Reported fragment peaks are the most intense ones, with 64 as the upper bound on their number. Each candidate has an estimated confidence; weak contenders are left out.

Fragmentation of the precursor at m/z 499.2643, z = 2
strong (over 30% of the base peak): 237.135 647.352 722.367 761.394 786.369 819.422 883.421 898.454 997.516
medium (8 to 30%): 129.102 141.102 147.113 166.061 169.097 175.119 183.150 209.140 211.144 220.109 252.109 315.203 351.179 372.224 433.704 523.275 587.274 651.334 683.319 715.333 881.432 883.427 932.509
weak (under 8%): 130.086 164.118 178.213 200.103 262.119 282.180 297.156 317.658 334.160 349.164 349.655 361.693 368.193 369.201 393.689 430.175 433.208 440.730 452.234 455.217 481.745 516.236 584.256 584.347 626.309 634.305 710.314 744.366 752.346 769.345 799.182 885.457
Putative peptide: VHNFGAGPAK
How sure: 99%
Also possible: none found
Modified residues: none
Formula: C45H68N14O12
Calculated mass: 996.5141 Da
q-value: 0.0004
From protein: Phosphoserine aminotransferase (LOC113500574, A0A7E5W997)
Taxon: Trichoplusia ni
Order not shown by the fragments: F4-A6, P8-A9
Fragment matches:
| m/z | ion |
|---|---|
| 129.102 | y1-18 |
| 130.086 | y1-17 |
| 147.113 | y1 |
| 209.140 | a2 |
| 237.135 | b2 |
| 297.156 | int(AGPA) |
| 315.203 | y3 |
| 351.179 | b3 |
| 372.224 | y4 |
| 626.309 | b6 |
| 647.352 | y7 |
| 744.366 | y8-17 |
| 761.394 | y8 |
| 881.432 | y9-17 |
| 898.454 | y9 |
| 997.516 | p |

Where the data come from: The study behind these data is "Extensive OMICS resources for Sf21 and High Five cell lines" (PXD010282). Organisms in this study: Spodoptera frugiperda and Trichoplusia ni. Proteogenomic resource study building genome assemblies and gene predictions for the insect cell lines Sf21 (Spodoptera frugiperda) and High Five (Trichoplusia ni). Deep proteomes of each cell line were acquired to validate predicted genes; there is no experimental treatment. Conditions of this sample: strain: High Five; material: cells; extract: tryptic peptides, high pH reversed-phase prefractionated; method: MaxQuant Andromeda peak list, HCD FTMS. The proteins had been digested by trypsin. Fragments with a clear isotope pattern were recalculated as singly charged ions.